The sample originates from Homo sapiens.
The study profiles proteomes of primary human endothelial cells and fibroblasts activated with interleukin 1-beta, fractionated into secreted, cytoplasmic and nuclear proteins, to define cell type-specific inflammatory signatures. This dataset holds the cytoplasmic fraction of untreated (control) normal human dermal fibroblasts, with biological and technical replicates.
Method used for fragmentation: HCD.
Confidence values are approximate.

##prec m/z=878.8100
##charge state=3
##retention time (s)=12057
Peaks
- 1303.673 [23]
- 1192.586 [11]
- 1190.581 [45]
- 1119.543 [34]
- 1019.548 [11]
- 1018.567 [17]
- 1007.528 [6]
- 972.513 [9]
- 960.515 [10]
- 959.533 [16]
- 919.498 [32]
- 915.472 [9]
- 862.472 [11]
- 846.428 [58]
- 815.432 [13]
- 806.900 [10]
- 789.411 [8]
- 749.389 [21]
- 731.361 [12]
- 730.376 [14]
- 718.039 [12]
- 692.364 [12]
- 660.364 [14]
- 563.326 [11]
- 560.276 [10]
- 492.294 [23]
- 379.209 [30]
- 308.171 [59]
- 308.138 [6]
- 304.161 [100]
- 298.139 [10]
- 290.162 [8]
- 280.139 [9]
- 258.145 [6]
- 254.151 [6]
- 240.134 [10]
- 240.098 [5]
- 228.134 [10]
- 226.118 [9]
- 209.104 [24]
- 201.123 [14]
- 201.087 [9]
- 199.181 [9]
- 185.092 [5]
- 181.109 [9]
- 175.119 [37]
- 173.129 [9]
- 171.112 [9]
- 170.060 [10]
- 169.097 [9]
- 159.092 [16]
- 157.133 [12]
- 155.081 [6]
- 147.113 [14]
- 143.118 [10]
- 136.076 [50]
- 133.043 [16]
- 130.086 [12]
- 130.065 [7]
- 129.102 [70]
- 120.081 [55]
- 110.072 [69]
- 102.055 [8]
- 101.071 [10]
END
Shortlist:
* GQKVAHALAEGLGVIAC(+57.02)IGEKLDER (prob. 99%)
Mods: carbamidomethylation on C17
Molecular formula: C113H192N34O36S
Calculated monoisotopic mass: 2633.3959 Da
Intensity explained: 48%
Protein: Triosephosphate isomerase (TPI1, P60174)
Species: Homo sapiens
Neutral mass: 2633.408 Da
Explained peaks: 175.12 [y1] | 304.16 [y2] | 660.36 [y5] | 789.41 [y6] | 846.43 [y7] | 1119.54 [y9] | 560.28 [y9^2+] | 1190.58 [y10] | 1303.67 [y11] | 730.38 [y13^2+] | 815.43 [y15^2+] | 915.47 [y17^2+] | 1007.53 [y19^2+] | 228.13 [internal-GLG] | 280.14 [internal-AHA] | 308.17 [internal-VAH] | 379.21 [internal-VAHA] | 101.07 [imm. Q] | 102.06 [imm. E] | 110.07 [imm. H] | 133.04 [imm. C(cam)]